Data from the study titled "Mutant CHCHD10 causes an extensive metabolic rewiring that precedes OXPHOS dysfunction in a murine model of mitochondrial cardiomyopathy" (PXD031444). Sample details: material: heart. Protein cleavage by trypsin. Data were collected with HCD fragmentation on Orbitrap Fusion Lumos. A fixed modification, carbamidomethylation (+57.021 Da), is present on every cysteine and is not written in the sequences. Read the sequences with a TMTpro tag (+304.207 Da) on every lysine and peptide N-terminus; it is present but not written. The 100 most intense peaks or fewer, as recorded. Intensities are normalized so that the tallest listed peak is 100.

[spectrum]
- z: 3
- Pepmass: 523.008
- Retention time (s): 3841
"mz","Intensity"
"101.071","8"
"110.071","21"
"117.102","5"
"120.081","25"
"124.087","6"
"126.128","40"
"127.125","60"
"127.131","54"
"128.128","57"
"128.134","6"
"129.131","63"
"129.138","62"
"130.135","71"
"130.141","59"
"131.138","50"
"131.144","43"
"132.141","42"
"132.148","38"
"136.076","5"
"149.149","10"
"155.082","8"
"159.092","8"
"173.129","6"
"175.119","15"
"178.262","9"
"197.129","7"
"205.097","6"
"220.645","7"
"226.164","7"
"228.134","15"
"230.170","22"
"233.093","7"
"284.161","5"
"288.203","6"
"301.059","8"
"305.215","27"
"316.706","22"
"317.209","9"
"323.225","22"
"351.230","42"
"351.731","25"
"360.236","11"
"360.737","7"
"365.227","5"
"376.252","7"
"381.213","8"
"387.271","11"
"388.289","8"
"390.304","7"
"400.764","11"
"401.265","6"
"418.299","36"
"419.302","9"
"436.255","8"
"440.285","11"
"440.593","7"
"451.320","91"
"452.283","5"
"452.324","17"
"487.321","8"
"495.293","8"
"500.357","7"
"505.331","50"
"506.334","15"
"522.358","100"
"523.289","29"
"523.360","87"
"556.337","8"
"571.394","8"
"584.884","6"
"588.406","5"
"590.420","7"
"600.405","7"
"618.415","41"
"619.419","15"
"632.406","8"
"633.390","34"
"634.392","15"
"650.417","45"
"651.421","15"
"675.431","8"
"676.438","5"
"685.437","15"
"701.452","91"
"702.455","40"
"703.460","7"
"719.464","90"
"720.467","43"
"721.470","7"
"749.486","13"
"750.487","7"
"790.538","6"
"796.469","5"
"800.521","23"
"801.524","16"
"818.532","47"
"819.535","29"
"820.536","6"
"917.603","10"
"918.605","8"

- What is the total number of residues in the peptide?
  9 residues long.

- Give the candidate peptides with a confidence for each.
  1. LSITVVQAK, very high

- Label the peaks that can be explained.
  101.071: imm. Q, 126.128: reporter, 127.125: reporter, 127.131: reporter, 128.128: reporter, 128.134: reporter, 129.131: reporter, 129.138: reporter, 130.135: reporter, 130.141: reporter, 131.138: reporter, 131.144: reporter, 132.141: reporter, 132.148: reporter, 226.164: y1²⁺, 228.134: int VQ, 305.215: cleaved tag, 390.304: a1, 418.299: b1, 419.302: b1 13C, 451.320: y1, 452.324: y1 13C, 487.321: b2-H2O, 505.331: b2, 506.334: b2 13C, 590.420: a3, 600.405: b3-H2O, 618.415: b3, 619.419: b3 13C, 632.406: y3-H2O, 633.390: y3-NH3, 634.392: y3-NH3 13C, 650.417: y3, 651.421: y3 13C, 701.452: b4-H2O, 702.455: b4-H2O 13C, 703.460: b4-H2O 13C2, 719.464: b4, 720.467: b4 13C, 721.470: b4 13C2, 749.486: y4, 750.487: y4 13C, 790.538: a5, 800.521: b5-H2O, 801.524: b5-H2O 13C, 818.532: b5, 819.535: b5 13C, 820.536: b5 13C2, 917.603: b6, 918.605: b6 13C

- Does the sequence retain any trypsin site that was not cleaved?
  No.

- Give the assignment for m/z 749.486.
  The annotation at m/z 749.486 is y4, which stands for the last 4 residues (VQAK), charge 1+.

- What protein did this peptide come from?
  Toll-interacting protein (Tollip, Q9QZ06), residues 55 to 63.

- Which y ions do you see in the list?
  y1, y3 and y4.